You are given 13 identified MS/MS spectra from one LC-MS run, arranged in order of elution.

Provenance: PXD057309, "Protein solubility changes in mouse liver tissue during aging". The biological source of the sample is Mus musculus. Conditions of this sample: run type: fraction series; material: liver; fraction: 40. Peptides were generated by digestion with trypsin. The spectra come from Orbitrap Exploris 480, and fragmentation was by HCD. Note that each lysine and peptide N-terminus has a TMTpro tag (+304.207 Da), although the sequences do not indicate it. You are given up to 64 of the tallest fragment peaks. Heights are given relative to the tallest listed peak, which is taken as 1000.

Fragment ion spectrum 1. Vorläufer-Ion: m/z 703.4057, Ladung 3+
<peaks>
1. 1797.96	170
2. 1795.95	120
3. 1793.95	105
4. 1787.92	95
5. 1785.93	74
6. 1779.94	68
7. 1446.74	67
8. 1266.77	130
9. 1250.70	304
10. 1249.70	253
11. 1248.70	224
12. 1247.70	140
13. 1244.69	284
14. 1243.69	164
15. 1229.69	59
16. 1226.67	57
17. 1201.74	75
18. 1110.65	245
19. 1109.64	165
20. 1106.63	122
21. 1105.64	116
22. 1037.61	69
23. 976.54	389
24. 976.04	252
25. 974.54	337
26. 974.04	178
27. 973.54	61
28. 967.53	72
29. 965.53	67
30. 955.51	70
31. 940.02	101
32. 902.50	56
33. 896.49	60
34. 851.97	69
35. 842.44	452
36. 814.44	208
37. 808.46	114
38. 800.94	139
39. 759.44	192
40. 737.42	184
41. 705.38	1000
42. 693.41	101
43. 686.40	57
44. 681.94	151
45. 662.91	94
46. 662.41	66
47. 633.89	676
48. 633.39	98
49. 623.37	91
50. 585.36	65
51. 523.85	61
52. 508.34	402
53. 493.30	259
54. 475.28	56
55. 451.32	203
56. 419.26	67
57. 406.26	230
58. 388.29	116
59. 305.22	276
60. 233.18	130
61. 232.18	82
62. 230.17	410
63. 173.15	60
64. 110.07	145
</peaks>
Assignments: 110.07 = H immonium | 305.22 = cleaved tag | 406.26 = b(1) | 451.32 = y(1) | 475.28 = b(2)-H2O | 493.30 = b(2) | 508.34 = y(2) | 585.36 = y(5)++ | 623.37 = y(3) | 633.89 = y(6)++ | 686.40 = b(7)++ | 693.41 = y(7)-H2O++ | 705.38 = b(4) | 737.42 = y(4) | 759.44 = int(PKND) | 800.94 = b(9)++ | 808.46 = y(9)++ | 814.44 = a(5) | 842.44 = b(5) | 851.97 = y(10)++ | 1266.77 = y(6)
Peptide call: TSPDHPKNDGK - confident
Modifications: only the fixed ones | Formula: C73[13C]21H153N19[15N]6O28 | Intensity explained: 46% | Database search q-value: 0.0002 | Taxon: Mus musculus

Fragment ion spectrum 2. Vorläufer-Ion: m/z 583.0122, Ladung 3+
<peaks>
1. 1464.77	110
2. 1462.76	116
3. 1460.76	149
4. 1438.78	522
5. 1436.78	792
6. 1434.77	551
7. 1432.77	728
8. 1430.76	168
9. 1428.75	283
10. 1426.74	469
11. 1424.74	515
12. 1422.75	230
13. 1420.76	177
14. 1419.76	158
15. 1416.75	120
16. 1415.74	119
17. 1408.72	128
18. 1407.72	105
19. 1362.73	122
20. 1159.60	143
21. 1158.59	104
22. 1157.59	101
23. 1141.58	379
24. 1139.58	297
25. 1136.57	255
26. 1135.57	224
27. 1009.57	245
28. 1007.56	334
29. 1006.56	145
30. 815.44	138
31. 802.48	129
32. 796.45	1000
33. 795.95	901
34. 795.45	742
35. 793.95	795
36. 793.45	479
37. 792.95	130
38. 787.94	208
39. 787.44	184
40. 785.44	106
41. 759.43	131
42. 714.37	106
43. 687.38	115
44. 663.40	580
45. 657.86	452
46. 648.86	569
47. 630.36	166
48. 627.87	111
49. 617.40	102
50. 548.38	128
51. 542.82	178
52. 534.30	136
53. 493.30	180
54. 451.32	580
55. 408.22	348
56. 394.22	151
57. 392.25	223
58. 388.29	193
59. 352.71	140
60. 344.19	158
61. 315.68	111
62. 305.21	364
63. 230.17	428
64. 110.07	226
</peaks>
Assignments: 110.07 = H immonium | 305.21 = cleaved tag | 315.68 = b(3)++ | 344.19 = b(4)++ | 392.25 = b(1) | 408.22 = b(5)++ | 451.32 = y(1) | 493.30 = b(2) | 534.30 = b(7)-NH3++ | 542.82 = b(7)++ | 627.87 = y(8)++ | 630.36 = b(3) | 648.86 = b(9)++ | 663.40 = y(3) | 687.38 = b(4) | 787.44 = a(5) | 802.48 = y(4)-NH3 | 815.44 = b(5)
Peptide call: STHGQLRPDK - confident
Modifications: only the fixed ones | Formula: C63[13C]14H129N19[15N]4O22 | Intensity explained: 24% | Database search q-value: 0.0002 | Taxon: Mus musculus

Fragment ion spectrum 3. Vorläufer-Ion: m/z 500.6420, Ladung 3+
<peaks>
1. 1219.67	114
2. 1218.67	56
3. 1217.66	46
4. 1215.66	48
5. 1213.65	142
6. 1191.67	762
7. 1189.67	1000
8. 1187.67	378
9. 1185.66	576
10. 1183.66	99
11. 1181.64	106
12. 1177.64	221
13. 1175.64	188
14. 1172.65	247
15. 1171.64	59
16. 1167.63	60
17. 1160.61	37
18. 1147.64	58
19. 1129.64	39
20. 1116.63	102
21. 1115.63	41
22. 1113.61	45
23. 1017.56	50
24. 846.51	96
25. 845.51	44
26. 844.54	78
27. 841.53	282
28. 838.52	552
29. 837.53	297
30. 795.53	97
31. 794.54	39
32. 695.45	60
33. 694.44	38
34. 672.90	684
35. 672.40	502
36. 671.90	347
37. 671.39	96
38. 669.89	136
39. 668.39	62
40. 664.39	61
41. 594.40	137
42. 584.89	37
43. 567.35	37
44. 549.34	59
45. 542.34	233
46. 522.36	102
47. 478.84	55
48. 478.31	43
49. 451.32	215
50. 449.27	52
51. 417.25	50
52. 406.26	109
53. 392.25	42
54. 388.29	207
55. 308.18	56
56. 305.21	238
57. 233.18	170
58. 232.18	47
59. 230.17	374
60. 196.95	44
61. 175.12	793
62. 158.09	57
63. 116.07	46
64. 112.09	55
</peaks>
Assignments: 112.09 = R-NH3 immonium | 158.09 = y(1)-NH3 | 175.12 = y(1) | 305.21 = cleaved tag | 392.25 = b(1) | 417.25 = y(3) | 449.27 = b(2) | 542.34 = b(5)++
Peptide call: SGTTKIER - probable
Modifications: only the fixed ones | Formula: C52[13C]14H116N14[15N]4O20 | Intensity explained: 14% | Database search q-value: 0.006

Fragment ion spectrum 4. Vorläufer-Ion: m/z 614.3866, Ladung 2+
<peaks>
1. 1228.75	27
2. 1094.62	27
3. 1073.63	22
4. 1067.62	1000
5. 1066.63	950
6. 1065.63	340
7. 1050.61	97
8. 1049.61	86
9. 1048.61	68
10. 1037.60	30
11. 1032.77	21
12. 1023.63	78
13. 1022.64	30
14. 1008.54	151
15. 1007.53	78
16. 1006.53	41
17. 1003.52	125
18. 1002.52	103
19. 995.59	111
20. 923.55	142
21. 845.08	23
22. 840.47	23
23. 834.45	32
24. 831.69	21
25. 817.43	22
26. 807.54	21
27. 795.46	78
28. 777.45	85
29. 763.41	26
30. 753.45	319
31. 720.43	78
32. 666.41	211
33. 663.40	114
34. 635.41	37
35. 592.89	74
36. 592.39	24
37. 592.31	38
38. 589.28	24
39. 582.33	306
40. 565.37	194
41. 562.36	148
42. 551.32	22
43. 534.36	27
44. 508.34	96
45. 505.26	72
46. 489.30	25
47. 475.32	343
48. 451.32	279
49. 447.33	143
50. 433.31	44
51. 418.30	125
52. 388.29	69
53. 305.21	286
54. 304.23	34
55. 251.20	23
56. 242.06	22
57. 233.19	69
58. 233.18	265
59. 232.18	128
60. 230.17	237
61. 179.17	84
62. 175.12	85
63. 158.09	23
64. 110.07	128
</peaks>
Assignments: 305.21 = cleaved tag | 418.30 = b(1) | 433.31 = y(1)-H2O | 447.33 = a(2) | 451.32 = y(1) | 475.32 = b(2) | 508.34 = y(2) | 534.36 = a(3) | 562.36 = b(3) | 565.37 = y(3) | 635.41 = a(4) | 663.40 = b(4) | 666.41 = y(4) | 720.43 = b(5) | 753.45 = y(5) | 777.45 = b(6)
Peptide call: LGSTGGK - confident
Modifications: only the fixed ones | Formula: C41[13C]14H96N10[15N]4O16 | Intensity explained: 31% | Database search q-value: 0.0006

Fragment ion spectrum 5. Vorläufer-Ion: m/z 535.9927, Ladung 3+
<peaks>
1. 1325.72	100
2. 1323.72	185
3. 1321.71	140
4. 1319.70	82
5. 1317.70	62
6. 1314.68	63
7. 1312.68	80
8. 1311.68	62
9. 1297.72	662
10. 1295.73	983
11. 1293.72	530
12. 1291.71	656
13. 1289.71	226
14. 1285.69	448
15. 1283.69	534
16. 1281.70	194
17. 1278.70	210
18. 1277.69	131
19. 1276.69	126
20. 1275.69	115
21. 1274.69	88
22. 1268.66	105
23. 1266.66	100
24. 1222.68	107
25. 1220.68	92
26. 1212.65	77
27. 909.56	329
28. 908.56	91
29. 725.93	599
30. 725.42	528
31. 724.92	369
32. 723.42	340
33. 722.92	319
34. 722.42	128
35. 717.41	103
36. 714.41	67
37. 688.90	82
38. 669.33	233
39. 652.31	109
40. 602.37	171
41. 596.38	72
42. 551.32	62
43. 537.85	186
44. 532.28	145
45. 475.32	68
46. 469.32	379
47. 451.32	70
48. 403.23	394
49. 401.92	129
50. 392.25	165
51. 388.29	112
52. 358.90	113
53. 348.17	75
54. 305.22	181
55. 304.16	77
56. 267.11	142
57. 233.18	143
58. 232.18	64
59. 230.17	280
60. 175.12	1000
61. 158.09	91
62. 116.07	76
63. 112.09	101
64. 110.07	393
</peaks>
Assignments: 110.07 = H immonium | 112.09 = R-NH3 immonium | 158.09 = y(1)-NH3 | 175.12 = y(1) | 304.16 = y(2) | 305.22 = cleaved tag | 392.25 = b(1) | 403.23 = y(3) | 469.32 = b(3)++ | 532.28 = y(4) | 537.85 = b(4)++ | 551.32 = y(6)++ | 602.37 = b(5)++ | 652.31 = y(5)-NH3 | 669.33 = y(5)
Peptide call: SIKHEVER - confident
Modifications: only the fixed ones | Formula: C58[13C]14H122N16[15N]4O20 | Intensity explained: 26% | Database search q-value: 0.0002 | Taxon: Mus musculus

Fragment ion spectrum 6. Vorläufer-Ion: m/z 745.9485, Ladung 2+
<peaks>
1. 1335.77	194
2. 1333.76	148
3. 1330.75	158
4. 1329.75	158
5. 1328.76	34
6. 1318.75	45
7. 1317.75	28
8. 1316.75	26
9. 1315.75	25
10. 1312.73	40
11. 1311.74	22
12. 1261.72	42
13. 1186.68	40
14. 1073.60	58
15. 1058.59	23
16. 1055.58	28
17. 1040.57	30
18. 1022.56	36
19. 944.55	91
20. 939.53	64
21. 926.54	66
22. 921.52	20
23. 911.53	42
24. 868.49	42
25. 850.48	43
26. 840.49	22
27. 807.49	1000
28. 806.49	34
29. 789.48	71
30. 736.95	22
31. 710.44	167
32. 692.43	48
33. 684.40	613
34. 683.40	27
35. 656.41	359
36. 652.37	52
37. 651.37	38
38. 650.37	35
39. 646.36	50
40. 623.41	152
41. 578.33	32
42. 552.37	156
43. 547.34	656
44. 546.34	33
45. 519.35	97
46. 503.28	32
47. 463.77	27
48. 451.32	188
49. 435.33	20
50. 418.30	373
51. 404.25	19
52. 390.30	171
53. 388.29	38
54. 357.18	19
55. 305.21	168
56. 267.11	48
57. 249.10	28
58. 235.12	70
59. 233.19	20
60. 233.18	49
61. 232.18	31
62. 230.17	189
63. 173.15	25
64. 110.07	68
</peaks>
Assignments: 110.07 = H immonium | 235.12 = int(HP) | 249.10 = int(EH-H2O) | 267.11 = int(EH) | 305.21 = cleaved tag | 357.18 = int(PSAT) | 390.30 = a(1) | 404.25 = y(5)++ | 418.30 = b(1) | 451.32 = y(1) | 463.77 = y(6)-H2O++ | 519.35 = a(2) | 547.34 = b(2) | 552.37 = y(2) | 623.41 = y(3) | 656.41 = a(3) | 684.40 = b(3) | 692.43 = y(4)-H2O | 710.44 = y(4) | 736.95 = precursor-H2O++ | 789.48 = y(5)-H2O | 807.49 = y(5) | 840.49 = a(5) | 850.48 = b(5)-H2O | 868.49 = b(5) | 911.53 = a(6) | 921.52 = b(6)-H2O | 926.54 = y(6)-H2O | 939.53 = b(6) | 944.55 = y(6) | 1022.56 = b(7)-H2O | 1040.57 = b(7) | 1055.58 = y(7)-H2O | 1073.60 = y(7)
Peptide call: LEHPSATK - confident
Modifications: only the fixed ones | Formula: C54[13C]14H113N13[15N]4O19 | Intensity explained: 75% | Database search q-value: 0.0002 | Taxon: Mus musculus

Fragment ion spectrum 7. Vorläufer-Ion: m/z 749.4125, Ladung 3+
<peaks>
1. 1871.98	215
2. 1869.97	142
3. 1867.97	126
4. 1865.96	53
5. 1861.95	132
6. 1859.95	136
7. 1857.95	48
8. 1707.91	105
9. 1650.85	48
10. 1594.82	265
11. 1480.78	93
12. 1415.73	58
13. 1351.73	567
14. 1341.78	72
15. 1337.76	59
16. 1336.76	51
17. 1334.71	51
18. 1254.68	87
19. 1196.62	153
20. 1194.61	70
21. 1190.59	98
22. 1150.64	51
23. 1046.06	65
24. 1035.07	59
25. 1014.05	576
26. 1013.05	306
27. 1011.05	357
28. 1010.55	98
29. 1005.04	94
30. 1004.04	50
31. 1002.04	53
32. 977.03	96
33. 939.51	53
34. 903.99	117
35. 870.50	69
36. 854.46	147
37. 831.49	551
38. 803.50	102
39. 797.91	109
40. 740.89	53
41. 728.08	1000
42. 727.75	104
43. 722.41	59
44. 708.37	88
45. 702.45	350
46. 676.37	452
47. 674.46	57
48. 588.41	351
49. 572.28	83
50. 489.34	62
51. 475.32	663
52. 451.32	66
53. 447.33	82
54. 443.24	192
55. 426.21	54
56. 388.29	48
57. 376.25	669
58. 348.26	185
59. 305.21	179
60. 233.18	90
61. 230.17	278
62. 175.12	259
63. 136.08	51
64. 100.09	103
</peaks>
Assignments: 136.08 = Y immonium | 175.12 = y(1) | 305.21 = cleaved tag | 348.26 = a(1) | 376.25 = b(1) | 443.24 = y(4)-CH4SO | 447.33 = a(2) | 475.32 = b(2) | 572.28 = y(5)-CH4SO | 588.41 = b(3) | 674.46 = a(4) | 676.37 = y(9)-CH4SO++ | 702.45 = b(4) | 708.37 = y(9)++ | 728.08 = precursor-CH4SO+++ | 803.50 = a(5) | 831.49 = b(5) | 870.50 = b(10)++ | 1254.68 = y(8)-CH4SO | 1351.73 = y(9)-CH4SO | 1415.73 = y(9) | 1480.78 = y(10)-CH4SO | 1594.82 = y(11)-CH4SO | 1707.91 = y(12)-CH4SO
Peptide call: AVINEPSYKENAM(ox)R - confident
Modifications: oxidation on M13 | Formula: C85[13C]14H162N22[15N]4O30S | Intensity explained: 59% | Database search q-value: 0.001 | Taxon: Mus musculus

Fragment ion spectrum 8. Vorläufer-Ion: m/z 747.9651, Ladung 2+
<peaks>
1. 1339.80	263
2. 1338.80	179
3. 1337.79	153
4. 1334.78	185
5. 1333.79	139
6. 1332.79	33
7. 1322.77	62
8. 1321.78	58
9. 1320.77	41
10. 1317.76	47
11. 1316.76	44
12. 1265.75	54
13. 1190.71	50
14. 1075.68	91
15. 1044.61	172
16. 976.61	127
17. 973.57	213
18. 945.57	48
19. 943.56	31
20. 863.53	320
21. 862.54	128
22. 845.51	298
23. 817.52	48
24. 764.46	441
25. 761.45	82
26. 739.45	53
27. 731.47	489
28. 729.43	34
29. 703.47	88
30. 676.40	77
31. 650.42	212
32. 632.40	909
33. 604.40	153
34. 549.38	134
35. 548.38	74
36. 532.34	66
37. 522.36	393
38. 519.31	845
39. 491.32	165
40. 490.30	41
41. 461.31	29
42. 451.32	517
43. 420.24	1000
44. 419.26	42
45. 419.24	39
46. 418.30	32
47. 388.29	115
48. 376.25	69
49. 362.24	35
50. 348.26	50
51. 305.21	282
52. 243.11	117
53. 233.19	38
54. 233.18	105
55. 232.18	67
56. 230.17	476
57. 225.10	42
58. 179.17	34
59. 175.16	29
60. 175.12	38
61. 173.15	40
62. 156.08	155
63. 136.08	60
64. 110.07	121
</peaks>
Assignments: 243.11 = int(NQ) | 305.21 = cleaved tag | 420.24 = b(1) | 451.32 = y(1) | 491.32 = a(2) | 519.31 = b(2) | 522.36 = y(2) | 604.40 = a(3) | 632.40 = b(3) | 650.42 = y(3) | 703.47 = a(4) | 731.47 = b(4) | 739.45 = precursor-NH3++ | 764.46 = y(4) | 817.52 = a(5) | 845.51 = b(5) | 863.53 = y(5) | 945.57 = a(6) | 973.57 = b(6) | 976.61 = y(6) | 1044.61 = b(7) | 1075.68 = y(7)
Peptide call: DVIVNQAK - confident
Modifications: only the fixed ones | Formula: C54[13C]14H117N13[15N]4O19 | Intensity explained: 66% | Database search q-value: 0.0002 | Taxon: Mus musculus

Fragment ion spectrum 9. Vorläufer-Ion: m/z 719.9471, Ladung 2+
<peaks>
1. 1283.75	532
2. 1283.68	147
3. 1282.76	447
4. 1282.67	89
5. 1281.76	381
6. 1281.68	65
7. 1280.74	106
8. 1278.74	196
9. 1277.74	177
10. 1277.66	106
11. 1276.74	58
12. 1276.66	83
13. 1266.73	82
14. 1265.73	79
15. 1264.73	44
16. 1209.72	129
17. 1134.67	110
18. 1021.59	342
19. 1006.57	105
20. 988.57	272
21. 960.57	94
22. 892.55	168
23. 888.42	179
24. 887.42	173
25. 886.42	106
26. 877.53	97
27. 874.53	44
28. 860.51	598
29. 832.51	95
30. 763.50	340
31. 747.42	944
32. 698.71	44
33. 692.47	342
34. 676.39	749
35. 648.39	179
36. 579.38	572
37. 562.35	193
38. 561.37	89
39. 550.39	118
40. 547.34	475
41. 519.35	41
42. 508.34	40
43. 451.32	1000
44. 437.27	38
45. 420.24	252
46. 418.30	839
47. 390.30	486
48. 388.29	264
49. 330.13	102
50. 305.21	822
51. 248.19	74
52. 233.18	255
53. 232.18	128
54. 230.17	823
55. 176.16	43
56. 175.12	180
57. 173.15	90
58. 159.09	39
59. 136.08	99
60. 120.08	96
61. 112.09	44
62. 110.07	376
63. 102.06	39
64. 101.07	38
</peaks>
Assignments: 101.07 = Q immonium | 102.06 = E immonium | 305.21 = cleaved tag | 330.13 = int(EEA) | 390.30 = a(1) | 418.30 = b(1) | 451.32 = y(1) | 519.35 = a(2) | 547.34 = b(2) | 561.37 = y(2)-H2O | 562.35 = y(2)-NH3 | 579.38 = y(2) | 648.39 = a(3) | 676.39 = b(3) | 692.47 = y(3) | 747.42 = b(4) | 763.50 = y(4) | 832.51 = a(5) | 860.51 = b(5) | 874.53 = y(5)-H2O | 892.55 = y(5) | 960.57 = a(6) | 988.57 = b(6) | 1021.59 = y(6)
Peptide call: IEEALQK - probable / LEEALQK - unlikely
Mass alone cannot separate the I and L versions.
Modifications: only the fixed ones | Formula: C52[13C]14H113N11[15N]4O19 | Intensity explained: 58% | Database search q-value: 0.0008

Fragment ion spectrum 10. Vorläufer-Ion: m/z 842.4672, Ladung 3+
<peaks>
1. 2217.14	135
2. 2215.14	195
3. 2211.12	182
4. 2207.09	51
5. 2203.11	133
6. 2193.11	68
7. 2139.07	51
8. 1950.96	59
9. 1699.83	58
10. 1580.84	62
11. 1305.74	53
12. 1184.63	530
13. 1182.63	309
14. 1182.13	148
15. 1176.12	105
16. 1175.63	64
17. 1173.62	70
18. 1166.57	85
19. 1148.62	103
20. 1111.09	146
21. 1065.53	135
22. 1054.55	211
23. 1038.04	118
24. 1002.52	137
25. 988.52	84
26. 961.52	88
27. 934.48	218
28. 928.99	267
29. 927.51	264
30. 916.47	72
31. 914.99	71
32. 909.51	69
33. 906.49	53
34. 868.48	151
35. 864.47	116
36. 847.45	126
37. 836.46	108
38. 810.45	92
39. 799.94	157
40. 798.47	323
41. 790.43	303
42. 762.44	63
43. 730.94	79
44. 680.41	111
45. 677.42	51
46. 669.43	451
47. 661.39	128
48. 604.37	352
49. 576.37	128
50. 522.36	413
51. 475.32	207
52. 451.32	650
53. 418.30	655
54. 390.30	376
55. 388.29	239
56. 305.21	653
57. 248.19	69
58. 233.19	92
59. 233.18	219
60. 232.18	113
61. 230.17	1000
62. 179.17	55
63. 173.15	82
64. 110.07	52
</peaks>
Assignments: 305.21 = cleaved tag | 390.30 = a(1) | 418.30 = b(1) | 451.32 = y(1) | 475.32 = b(2) | 522.36 = y(2) | 576.37 = a(3) | 604.37 = b(3) | 661.39 = b(4) | 669.43 = y(3) | 680.41 = y(6)++ | 730.94 = y(7)++ | 762.44 = a(5) | 790.43 = b(5) | 798.47 = y(4) | 799.94 = b(10)++ | 836.46 = precursor-H2O+++ | 847.45 = b(6) | 864.47 = b(11)++ | 868.48 = y(10)++ | 906.49 = a(7) | 909.51 = y(5)-H2O | 916.47 = b(7)-H2O | 927.51 = y(5) | 928.99 = b(12)++ | 934.48 = b(7) | 961.52 = y(12)++ | 1002.52 = b(13)++ | 1038.04 = b(14)++ | 1054.55 = y(14)++ | 1065.53 = b(8) | 1166.57 = b(9)
Peptide call: LGEGEGSMTKEEFAK - confident
Modifications: only the fixed ones | Formula: C92[13C]21H184N20[15N]6O35S | Intensity explained: 61% | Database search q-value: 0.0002 | Taxon: Mus musculus

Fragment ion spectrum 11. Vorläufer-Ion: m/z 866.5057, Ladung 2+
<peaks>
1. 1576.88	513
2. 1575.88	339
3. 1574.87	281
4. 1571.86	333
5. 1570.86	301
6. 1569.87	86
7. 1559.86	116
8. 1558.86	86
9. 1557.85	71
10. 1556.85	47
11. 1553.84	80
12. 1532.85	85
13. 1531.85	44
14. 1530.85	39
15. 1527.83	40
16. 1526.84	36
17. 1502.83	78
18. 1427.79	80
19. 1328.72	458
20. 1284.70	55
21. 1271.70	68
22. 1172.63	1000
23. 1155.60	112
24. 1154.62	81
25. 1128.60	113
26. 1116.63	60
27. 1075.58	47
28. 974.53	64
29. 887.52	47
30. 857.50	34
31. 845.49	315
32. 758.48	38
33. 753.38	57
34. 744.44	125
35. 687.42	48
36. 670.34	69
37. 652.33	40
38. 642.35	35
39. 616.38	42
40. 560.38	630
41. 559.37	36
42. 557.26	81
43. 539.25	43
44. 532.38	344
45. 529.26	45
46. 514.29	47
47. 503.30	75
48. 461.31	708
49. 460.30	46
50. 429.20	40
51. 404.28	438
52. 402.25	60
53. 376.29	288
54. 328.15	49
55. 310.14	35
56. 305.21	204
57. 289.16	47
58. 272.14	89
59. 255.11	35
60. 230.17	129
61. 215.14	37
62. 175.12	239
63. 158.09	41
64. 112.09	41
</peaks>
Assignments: 112.09 = R-NH3 immonium | 158.09 = y(1)-NH3 | 175.12 = y(1) | 215.14 = int(LT) | 272.14 = y(2)-NH3 | 289.16 = y(2) | 305.21 = cleaved tag | 310.14 = int(PTE-H2O) | 328.15 = int(PTE) | 376.29 = a(1) | 402.25 = y(3) | 404.28 = b(1) | 429.20 = int(PTET) | 461.31 = b(2) | 503.30 = y(4) | 532.38 = a(3) | 557.26 = int(PTETGA) | 560.38 = b(3) | 616.38 = y(5) | 687.42 = y(6) | 744.44 = y(7) | 758.48 = b(5) | 845.49 = y(8) | 857.50 = precursor-H2O++ | 887.52 = b(6) | 974.53 = y(9) | 1075.58 = y(10) | 1116.63 = b(9) | 1154.62 = y(11)-H2O | 1155.60 = y(11)-NH3 | 1172.63 = y(11) | 1271.70 = y(12) | 1328.72 = y(13)
Peptide call: VGVPTETGALTLNR - confident
Modifications: only the fixed ones | Formula: C69[13C]7H131N19[15N]2O24 | Intensity explained: 64% | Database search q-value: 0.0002 | Taxon: Mus musculus

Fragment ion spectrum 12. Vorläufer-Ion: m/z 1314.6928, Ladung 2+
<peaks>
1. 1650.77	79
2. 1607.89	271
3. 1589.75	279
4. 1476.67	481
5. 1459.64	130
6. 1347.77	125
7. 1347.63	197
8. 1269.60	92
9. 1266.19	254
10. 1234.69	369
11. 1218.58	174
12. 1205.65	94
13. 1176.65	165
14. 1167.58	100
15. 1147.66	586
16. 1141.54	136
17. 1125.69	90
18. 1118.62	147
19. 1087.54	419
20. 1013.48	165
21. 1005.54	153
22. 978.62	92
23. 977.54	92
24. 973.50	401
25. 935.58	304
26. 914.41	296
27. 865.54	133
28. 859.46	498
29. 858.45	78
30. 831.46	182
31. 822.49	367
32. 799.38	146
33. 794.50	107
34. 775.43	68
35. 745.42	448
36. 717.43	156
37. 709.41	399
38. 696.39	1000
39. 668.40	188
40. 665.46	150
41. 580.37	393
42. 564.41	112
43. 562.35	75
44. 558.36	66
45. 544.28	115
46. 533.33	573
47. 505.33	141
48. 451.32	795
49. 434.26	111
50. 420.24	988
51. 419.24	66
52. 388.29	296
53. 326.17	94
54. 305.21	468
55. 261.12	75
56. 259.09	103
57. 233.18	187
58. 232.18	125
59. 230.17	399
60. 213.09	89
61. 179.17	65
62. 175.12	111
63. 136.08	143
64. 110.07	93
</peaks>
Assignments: 136.08 = Y immonium | 305.21 = cleaved tag | 434.26 = b(1) | 451.32 = y(1) | 564.41 = y(2) | 665.46 = y(3) | 794.50 = y(4) | 799.38 = b(4) | 865.54 = y(5) | 914.41 = b(5) | 978.62 = y(6) | 1013.48 = b(6) | 1125.69 = y(7) | 1141.54 = b(7) | 1269.60 = b(8) | 1650.77 = b(11)
Peptide call: ESYDDVQQSFFLAETLK - confident
Modifications: only the fixed ones | Formula: C107[13C]14H184N22[15N]4O38 | Intensity explained: 20% | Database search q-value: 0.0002

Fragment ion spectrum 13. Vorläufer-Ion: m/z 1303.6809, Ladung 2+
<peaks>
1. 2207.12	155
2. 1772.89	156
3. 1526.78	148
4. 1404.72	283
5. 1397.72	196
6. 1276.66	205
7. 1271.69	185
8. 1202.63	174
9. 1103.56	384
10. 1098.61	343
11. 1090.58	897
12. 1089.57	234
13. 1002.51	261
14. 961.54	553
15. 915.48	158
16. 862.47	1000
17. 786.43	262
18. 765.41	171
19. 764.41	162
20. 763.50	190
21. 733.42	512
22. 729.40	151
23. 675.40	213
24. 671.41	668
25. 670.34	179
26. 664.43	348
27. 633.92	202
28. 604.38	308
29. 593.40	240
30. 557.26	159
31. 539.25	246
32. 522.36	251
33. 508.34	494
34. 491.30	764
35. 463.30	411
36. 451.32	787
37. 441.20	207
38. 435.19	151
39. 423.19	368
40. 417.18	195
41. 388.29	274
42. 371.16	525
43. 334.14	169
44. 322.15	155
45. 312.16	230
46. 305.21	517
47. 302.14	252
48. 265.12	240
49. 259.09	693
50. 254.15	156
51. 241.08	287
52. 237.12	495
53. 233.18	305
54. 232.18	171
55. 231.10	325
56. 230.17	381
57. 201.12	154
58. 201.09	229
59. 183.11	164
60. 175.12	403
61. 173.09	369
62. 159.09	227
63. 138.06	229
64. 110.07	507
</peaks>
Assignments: 159.09 = W immonium | 183.11 = int(VT-H2O) | 201.12 = int(VT) | 231.10 = int(EE-CO) | 241.08 = int(EE-H2O) | 259.09 = int(EE) | 305.21 = cleaved tag | 451.32 = y(1) | 463.30 = a(1) | 491.30 = b(1) | 508.34 = y(2) | 604.38 = b(2) | 671.41 = y(3) | 733.42 = b(3) | 786.43 = y(4) | 862.47 = b(4) | 915.48 = y(5) | 961.54 = b(5) | 1002.51 = y(6) | 1090.58 = b(6) | 1103.56 = y(7) | 1202.63 = y(8) | 1276.66 = b(7) | 1404.72 = b(8)
Peptide call: WLEEVEWQVTSEDYGK - confident
Modifications: only the fixed ones | Formula: C107[13C]14H178N22[15N]4O37 | Intensity explained: 51% | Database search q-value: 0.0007 | Taxon: Mus musculus